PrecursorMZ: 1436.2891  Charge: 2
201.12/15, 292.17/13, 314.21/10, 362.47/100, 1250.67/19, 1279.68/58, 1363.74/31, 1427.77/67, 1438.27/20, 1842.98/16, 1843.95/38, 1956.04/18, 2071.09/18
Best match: SLLPVYKDLSGNEESKRPENLEILK (0.60)
Observed mass: 2870.564 Da
Peaks accounted for:
| m/z | ion |
|---|---|
| 1842.98 | y16 |
| 1956.04 | y17 |
| 2071.09 | y18 |
| 1279.68 | y22++ |
| 201.12 | b2 |
| 314.21 | b3 |
| 1427.77 | precursor-NH3++ |
| 292.17 | YK internal |

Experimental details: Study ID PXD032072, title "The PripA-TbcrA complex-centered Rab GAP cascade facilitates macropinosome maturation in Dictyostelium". The sample was taken from Dictyostelium discoideum. Proteins were subjected to digestion with trypsin. The instrument in this experiment was Q Exactive; ions were fragmented by HCD.